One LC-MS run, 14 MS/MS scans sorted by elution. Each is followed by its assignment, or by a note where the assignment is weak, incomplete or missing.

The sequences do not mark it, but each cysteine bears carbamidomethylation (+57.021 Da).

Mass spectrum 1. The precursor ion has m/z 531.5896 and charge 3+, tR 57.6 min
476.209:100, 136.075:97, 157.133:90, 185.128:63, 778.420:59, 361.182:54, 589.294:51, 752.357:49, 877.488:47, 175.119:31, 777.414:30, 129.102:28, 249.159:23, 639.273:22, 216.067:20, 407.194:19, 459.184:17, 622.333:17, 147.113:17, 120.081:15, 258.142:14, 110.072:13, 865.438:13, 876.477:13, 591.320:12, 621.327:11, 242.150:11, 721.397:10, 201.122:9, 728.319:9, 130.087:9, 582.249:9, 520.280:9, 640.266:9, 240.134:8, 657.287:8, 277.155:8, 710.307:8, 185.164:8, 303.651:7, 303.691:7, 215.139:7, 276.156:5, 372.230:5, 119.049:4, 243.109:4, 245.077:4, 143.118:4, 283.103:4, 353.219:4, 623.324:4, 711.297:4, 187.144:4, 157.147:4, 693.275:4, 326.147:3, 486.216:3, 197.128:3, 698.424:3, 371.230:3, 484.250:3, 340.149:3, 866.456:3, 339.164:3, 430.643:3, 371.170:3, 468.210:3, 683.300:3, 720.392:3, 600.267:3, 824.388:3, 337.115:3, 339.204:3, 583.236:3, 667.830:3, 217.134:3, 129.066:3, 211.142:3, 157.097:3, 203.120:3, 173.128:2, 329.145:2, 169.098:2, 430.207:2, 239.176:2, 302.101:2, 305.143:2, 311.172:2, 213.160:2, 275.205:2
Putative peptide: EDLQNGAIYIN[+0.9840]GER
Reliability: 0.99
Interpreted peaks:
* 129.066 = GA internal
* 136.075 = Y immonium
* 157.133 = AI-CO internal
* 175.119 = y1
* 185.128 = AI internal
* 242.150 = LQ internal
* 243.109 = QN internal
* 245.077 = b2
* 249.159 = IY-CO internal
* 277.155 = IY internal
* 302.101 = N[+0.9840]GE internal
* 340.149 = b3-H2O
* 361.182 = y3
* 459.184 = y4-NH3
* 468.210 = b4-H2O
* 476.209 = y4
* 486.216 = b4
* 582.249 = b5-H2O
* 583.236 = b5-NH3
* 589.294 = y5
* 600.267 = b5
* 639.273 = b6-H2O
* 657.287 = b6
* 710.307 = b7-H2O
* 711.297 = b7-NH3
* 728.319 = b7
* 752.357 = y6
* 865.438 = y7

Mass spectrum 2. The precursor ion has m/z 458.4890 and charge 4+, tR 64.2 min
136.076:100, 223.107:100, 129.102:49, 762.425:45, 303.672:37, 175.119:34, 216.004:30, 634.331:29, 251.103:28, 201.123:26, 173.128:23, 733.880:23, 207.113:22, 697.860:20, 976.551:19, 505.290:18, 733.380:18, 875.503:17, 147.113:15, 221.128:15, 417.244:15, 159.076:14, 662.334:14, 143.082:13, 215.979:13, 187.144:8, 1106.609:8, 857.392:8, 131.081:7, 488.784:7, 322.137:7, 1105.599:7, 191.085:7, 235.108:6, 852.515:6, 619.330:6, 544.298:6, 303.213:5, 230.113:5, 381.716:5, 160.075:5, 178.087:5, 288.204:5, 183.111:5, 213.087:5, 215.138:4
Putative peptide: ISYAASMETIKEAMKR picked at isotope +2
Reliability: 0.99
Interpreted peaks:
* 131.081 = AS-CO internal
* 136.076 = Y immonium
* 143.082 = AA internal
* 159.076 = AS internal
* 173.128 = a2
* 175.119 = y1
* 183.111 = b2-H2O
* 187.144 = TI-CO internal
* 201.123 = b2
* 207.113 = YA-CO internal
* 215.138 = TI internal
* 223.107 = SY-CO internal
* 230.113 = AAS internal
* 235.108 = YA internal
* 251.103 = SY internal
* 303.213 = y2
* 322.137 = SYA internal
* 381.716 = y6 2+
* 488.784 = y8 2+
* 505.290 = y4
* 544.298 = y9-H2O 2+
* 634.331 = y5
* 662.334 = y11 2+
* 697.860 = y12 2+
* 733.380 = y13 2+
* 733.880 = y13 2+ isotope
* 762.425 = y6
* 875.503 = y7
* 976.551 = y8
* 1105.599 = y9
* 1106.609 = y9 isotope

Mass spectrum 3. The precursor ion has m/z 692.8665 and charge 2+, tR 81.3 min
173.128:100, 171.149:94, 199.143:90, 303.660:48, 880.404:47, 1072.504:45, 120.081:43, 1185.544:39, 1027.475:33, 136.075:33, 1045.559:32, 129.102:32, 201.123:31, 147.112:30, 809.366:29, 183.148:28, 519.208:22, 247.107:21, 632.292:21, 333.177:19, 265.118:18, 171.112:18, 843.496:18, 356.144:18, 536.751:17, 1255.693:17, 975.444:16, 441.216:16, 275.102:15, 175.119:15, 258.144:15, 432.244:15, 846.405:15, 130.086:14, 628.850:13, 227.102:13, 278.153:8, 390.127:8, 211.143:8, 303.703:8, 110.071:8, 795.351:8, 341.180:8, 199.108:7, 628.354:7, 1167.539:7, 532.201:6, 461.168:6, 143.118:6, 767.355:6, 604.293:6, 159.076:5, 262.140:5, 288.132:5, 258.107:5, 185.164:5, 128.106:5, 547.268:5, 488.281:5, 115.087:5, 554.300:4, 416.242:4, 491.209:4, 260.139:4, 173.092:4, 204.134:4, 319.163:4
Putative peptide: VVLPEEYIYMK picked at isotope +1
Reliability: 0.99
Interpreted peaks:
* 129.102 = y1-H2O
* 130.086 = y1-NH3
* 136.075 = Y immonium
* 147.112 = y1
* 171.149 = a2
* 199.143 = b2
* 278.153 = y2
* 356.144 = PEE internal
* 441.216 = y3
* 519.208 = PEEY internal
* 536.751 = y8 2+
* 554.300 = y4
* 632.292 = PEEYI internal
* 795.351 = PEEYIY internal
* 846.405 = y6
* 975.444 = y7
* 1072.504 = y8

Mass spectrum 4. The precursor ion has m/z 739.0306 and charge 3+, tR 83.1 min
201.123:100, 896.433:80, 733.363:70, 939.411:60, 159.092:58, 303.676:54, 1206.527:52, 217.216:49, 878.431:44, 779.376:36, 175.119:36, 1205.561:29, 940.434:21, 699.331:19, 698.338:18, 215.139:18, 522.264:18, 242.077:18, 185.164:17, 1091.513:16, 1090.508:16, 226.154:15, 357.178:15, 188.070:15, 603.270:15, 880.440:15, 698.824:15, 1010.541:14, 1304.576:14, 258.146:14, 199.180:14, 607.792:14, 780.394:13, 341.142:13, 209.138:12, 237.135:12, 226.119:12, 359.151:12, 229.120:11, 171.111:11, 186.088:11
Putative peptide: DLQGFHVLVN[+0.9840]GHYCEIVGR picked at isotope +1
Reliability: 0.80
Interpreted peaks:
* 175.119 = y1
* 186.088 = QG internal
* 201.123 = a2
* 209.138 = HV-CO internal
* 229.120 = b2
* 237.135 = HV internal
* 357.178 = b3
* 603.270 = y10 2+
* 698.338 = b6
* 733.363 = y6
* 779.376 = b7-H2O
* 878.431 = y7-H2O
* 896.433 = y7
* 1090.508 = y9
* 1091.513 = y9 isotope
* 1205.561 = y10

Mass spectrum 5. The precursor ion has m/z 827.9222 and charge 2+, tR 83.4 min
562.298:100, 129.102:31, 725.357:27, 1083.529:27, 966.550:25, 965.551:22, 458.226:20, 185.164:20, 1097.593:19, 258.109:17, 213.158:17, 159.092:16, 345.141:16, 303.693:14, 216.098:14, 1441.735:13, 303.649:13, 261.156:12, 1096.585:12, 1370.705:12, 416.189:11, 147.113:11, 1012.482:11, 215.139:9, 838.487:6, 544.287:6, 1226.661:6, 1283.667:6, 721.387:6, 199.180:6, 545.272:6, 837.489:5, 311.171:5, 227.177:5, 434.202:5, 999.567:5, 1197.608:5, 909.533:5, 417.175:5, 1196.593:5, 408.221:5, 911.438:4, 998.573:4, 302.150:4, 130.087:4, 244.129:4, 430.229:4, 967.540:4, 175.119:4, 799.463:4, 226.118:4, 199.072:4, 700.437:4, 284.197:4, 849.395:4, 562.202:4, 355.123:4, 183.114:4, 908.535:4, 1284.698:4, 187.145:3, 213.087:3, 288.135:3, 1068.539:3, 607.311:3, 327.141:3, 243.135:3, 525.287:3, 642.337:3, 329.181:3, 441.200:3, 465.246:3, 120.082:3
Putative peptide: LSQEIATWYPGFNK picked at isotope +1
Reliability: 0.99
Interpreted peaks:
* 120.082 = F immonium
* 129.102 = y1-H2O
* 130.087 = y1-NH3
* 147.113 = y1
* 159.092 = W immonium
* 183.114 = b2-H2O
* 244.129 = y2-NH3
* 261.156 = y2
* 302.150 = PGF internal
* 311.171 = b3-H2O
* 329.181 = b3
* 345.141 = SQE internal
* 408.221 = y3
* 416.189 = PGFN internal
* 430.229 = a4
* 441.200 = b4-NH3
* 458.226 = b4
* 465.246 = y4
* 545.272 = y5-NH3
* 562.298 = y5
* 642.337 = b6
* 725.357 = y6
* 911.438 = y7
* 1012.482 = y8
* 1083.529 = y9
* 1196.593 = y10

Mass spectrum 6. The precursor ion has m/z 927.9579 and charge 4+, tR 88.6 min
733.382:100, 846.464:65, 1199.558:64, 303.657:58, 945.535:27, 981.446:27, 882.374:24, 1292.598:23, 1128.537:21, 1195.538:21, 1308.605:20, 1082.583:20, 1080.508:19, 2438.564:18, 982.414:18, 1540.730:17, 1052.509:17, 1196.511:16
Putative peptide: VQNAGSIFLGHYTSEPIGDYYAGANHVLPTTATSR picked at isotope +1
Reliability: 0.55
Interpreted peaks:
* 733.382 = y7
* 846.464 = y8
* 945.535 = y9
* 1052.509 = y20 2+
* 1082.583 = y10
* 1292.598 = y24 2+

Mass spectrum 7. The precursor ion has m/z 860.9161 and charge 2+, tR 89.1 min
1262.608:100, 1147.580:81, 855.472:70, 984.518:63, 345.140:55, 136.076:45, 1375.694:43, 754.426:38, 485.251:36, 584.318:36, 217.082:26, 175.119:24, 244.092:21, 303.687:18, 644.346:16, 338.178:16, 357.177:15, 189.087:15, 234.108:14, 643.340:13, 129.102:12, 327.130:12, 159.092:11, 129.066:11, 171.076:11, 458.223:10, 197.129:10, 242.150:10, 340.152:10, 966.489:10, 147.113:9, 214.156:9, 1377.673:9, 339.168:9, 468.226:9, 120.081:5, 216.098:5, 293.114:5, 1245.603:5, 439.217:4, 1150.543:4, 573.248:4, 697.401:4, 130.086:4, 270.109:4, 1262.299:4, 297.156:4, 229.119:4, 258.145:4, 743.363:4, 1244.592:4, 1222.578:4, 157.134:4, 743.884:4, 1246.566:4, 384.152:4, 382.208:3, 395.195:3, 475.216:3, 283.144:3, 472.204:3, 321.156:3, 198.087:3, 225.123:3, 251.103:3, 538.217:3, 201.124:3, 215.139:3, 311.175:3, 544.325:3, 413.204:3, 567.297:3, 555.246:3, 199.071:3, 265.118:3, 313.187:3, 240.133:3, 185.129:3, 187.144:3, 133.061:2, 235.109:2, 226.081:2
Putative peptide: TDQLDYETGIVFYR picked at isotope +1
Reliability: 0.99
Interpreted peaks:
* 120.081 = F immonium
* 136.076 = Y immonium
* 175.119 = y1
* 189.087 = a2
* 199.071 = b2-H2O
* 201.124 = LD-CO internal
* 214.156 = QL-CO internal
* 216.098 = DQ-CO internal
* 217.082 = b2
* 229.119 = LD internal
* 242.150 = QL internal
* 244.092 = DQ internal
* 265.118 = YE-CO internal
* 293.114 = YE internal
* 321.156 = y2-NH3
* 327.130 = b3-H2O
* 338.178 = y2
* 345.140 = b3
* 357.177 = DQL internal
* 458.223 = b4
* 468.226 = y3-NH3
* 472.204 = DQLD internal
* 485.251 = y3
* 555.246 = b5-H2O
* 567.297 = y4-NH3
* 573.248 = b5
* 584.318 = y4
* 697.401 = y5
* 743.363 = y12-H2O 2+
* 754.426 = y6
* 855.472 = y7
* 984.518 = y8
* 1147.580 = y9
* 1244.592 = y10-H2O
* 1245.603 = y10-H2O isotope
* 1262.608 = y10
* 1375.694 = y11

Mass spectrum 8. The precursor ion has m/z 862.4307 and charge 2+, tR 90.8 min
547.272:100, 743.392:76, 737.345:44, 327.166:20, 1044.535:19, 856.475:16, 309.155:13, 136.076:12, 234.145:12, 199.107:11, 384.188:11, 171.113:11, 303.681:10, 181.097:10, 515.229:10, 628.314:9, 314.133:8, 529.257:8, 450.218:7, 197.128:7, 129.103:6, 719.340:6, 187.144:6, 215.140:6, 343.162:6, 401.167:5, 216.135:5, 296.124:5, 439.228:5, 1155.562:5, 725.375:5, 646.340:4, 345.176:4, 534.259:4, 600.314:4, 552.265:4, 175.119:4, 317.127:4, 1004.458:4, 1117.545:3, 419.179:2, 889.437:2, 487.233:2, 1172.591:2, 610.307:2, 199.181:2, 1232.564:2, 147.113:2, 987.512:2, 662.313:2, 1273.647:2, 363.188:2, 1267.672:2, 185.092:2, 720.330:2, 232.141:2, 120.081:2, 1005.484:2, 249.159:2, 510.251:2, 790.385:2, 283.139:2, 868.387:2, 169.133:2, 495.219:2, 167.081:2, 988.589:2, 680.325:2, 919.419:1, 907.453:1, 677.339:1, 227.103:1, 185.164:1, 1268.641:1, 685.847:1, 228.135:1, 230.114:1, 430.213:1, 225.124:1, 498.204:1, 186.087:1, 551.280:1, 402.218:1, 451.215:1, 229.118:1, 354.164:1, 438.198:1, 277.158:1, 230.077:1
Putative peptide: TLYLDIDAQTELDGR picked at isotope +1
Reliability: 0.55
Interpreted peaks:
* 136.076 = Y immonium
* 175.119 = y1
* 187.144 = a2
* 197.128 = b2-H2O
* 215.140 = b2
* 232.141 = y2
* 889.437 = y8
* 1004.458 = y9
* 1117.545 = y10
* 1232.564 = y11

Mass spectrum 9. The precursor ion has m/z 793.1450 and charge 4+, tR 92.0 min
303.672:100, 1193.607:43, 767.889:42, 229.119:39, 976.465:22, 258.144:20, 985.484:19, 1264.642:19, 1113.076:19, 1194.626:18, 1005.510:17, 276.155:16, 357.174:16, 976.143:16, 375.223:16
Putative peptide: AGIDNGDDVSSKDIFVAAQAGDKFANSVVEK picked at isotope +2
Reliability: 0.50
Runners-up: AGIDN[+0.9840]GDDVSSKDIFVAAQAGDKFANSVVEK picked at isotope +1 (0.10)
Interpreted peaks (first sequence):
* 229.119 = ID internal
* 258.144 = y2-H2O
* 276.155 = y2
* 357.174 = b4
* 375.223 = y3
* 767.889 = y15 2+
* 976.143 = y28 3+
* 1193.607 = y11
* 1264.642 = y12

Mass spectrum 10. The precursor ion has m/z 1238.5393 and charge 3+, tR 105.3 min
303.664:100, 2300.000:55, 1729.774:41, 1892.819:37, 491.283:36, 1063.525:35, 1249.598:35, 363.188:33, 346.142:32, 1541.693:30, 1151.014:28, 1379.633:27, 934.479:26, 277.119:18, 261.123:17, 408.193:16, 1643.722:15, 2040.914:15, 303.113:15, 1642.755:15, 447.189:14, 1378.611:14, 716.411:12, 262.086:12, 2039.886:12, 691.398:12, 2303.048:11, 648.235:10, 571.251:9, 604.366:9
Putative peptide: MVDTCAAEFESATPYFYSTYEWENESIKSEK picked at isotope +1
Reliability: 0.99
Interpreted peaks:
* 261.123 = PY internal
* 262.086 = TC internal
* 277.119 = EF internal
* 303.113 = CAA internal
* 346.142 = b3
* 363.188 = y3
* 408.193 = PYF internal
* 447.189 = b4
* 491.283 = y4
* 571.251 = PYFY internal
* 604.366 = y5
* 691.398 = y6
* 934.479 = y8
* 1063.525 = y9
* 1249.598 = y10
* 1541.693 = y12
* 1642.755 = y13
* 1729.774 = y14
* 1892.819 = y15
* 2039.886 = y16
* 2300.000 = y18

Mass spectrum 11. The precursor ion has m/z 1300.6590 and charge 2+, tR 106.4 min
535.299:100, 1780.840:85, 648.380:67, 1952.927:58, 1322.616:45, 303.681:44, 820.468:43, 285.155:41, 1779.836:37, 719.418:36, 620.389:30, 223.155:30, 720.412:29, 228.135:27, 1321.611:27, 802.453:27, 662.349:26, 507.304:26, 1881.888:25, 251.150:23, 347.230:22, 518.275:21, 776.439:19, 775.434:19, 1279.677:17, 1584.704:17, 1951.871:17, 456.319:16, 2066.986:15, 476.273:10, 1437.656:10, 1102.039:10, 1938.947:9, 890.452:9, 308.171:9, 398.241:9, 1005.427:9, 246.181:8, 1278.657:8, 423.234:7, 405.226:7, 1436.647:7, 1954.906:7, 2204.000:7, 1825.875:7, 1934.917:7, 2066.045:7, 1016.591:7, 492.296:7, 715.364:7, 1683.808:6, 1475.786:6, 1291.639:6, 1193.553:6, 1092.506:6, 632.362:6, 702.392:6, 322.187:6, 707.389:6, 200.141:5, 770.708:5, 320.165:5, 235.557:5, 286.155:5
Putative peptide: NLGIHIATPVFDGATSDDLWETVK picked at isotope +1
Reliability: 0.99
Interpreted peaks:
* 200.141 = a2
* 223.155 = IH-CO internal
* 228.135 = b2
* 246.181 = y2
* 251.150 = IH internal
* 285.155 = b3
* 308.171 = GIH internal
* 322.187 = HIA internal
* 347.230 = y3
* 398.241 = b4
* 423.234 = HIAT internal
* 476.273 = y4
* 507.304 = a5
* 518.275 = b5-NH3
* 535.299 = b5
* 620.389 = a6
* 648.380 = b6
* 662.349 = y5
* 702.392 = b7-NH3
* 719.418 = b7
* 775.434 = y6
* 776.439 = y6 isotope
* 802.453 = b8-H2O
* 820.468 = b8
* 890.452 = y7
* 1016.591 = b10
* 1092.506 = y9
* 1193.553 = y10
* 1291.639 = parent-NH3 2+
* 1321.611 = y12
* 1322.616 = y12 isotope
* 1436.647 = y13
* 1437.656 = y13 isotope
* 1779.836 = y16
* 1780.840 = y16 isotope
* 1934.917 = y18-NH3

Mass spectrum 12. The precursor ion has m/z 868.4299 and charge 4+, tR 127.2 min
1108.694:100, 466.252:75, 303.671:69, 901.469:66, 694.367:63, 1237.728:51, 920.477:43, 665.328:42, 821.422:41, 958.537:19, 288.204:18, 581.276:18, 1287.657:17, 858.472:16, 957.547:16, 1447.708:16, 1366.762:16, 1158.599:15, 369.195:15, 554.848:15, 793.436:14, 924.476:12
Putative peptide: HEADIVVGVPNSSLSAAMGFAEESGLPNEMGLIK picked at isotope +1
Reliability: 0.55
Interpreted peaks:
* 665.328 = b6
* 821.422 = b8
* 901.469 = y8
* 920.477 = b9
* 1158.599 = y11
* 1287.657 = y12

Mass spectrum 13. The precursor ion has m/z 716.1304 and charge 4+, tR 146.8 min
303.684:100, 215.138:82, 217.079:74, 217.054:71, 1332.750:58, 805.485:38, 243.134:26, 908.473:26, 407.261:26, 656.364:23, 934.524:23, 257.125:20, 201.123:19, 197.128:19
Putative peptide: TLVAN[+0.9840]GVIAVSEGANMPSTLEAIDVFLK picked at isotope +1
Reliability: 0.60
Interpreted peaks:
* 197.128 = b2-H2O
* 215.138 = b2
* 243.134 = LE internal
* 407.261 = y3
* 656.364 = b7
* 805.485 = y7
* 934.524 = y8
* 1332.750 = y12

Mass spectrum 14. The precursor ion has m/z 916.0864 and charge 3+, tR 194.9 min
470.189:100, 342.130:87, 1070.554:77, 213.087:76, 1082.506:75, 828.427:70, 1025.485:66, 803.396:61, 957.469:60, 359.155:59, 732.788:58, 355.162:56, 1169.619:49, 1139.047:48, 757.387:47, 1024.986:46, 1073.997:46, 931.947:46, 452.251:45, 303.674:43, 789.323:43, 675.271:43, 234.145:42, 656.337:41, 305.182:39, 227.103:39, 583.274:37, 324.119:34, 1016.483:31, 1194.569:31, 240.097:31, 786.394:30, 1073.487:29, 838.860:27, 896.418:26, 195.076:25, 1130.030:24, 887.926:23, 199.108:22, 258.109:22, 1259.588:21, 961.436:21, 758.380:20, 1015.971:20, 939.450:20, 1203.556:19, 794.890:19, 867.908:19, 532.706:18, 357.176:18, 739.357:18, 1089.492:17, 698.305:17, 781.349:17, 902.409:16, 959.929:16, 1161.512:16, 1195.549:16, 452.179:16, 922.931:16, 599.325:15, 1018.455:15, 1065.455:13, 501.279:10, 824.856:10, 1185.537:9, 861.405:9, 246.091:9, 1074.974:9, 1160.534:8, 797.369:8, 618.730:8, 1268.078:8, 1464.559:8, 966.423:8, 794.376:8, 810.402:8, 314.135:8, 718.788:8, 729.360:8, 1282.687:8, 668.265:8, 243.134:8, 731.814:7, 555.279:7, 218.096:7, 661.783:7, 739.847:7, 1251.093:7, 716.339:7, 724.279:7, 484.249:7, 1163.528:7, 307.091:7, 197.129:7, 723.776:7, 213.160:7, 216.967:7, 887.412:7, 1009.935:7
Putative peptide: DPEQIDWAADGVEIVLEATGFFASK plus a calcium ion in place of two protons (+37.947 Da), site not determined
Reliability: 0.90
Interpreted peaks:
* 195.076 = b2-H2O
* 199.108 = PE-CO internal
* 213.087 = b2
* 213.160 = IV internal
* 227.103 = PE internal
* 234.145 = y2
* 240.097 = EQ-H2O internal
* 243.134 = LE internal
* 258.109 = EQ internal
* 305.182 = y3
* 314.135 = a3
* 324.119 = b3-H2O
* 342.130 = b3
* 355.162 = PEQ internal
* 357.176 = QID internal
* 359.155 = EATG internal
* 452.179 = b4-H2O
* 452.251 = y4
* 470.189 = b4
* 555.279 = a5
* 583.274 = b5
* 599.325 = y5
* 656.337 = y6
* 698.305 = b6
* 716.339 = y13-H2O 2+
* 757.387 = y7
* 794.890 = y15-NH3 2+
* 803.396 = y15 2+
* 828.427 = y8
* 931.947 = y18 2+
* 939.450 = y9-H2O
* 957.469 = y9
* 1015.971 = y19-H2O 2+
* 1024.986 = y19 2+
* 1025.485 = y19 2+ isotope
* 1070.554 = y10
* 1073.487 = y20-H2O 2+
* 1073.997 = y20-H2O 2+ isotope
* 1082.506 = y20 2+
* 1130.030 = y21-H2O 2+
* 1139.047 = y21 2+
* 1169.619 = y11
* 1464.559 = b13

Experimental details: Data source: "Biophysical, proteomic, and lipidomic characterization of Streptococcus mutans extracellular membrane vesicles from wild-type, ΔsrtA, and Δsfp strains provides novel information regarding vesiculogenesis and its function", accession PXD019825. Species: Streptococcus mutans serotype C. Bligh and Dyer protein extraction, trypsin/Lys-C digestion, nanoLC on C18 with a 260 min gradient, Q Exactive HF Orbitrap, label-free, data-dependent acquisition. Conditions of this sample: material: cytoplasmic membrane; medium: Terleckyj defined medium; genotype: wild type. Protein digestion was performed with trypsin. Acquired on Q Exactive HF.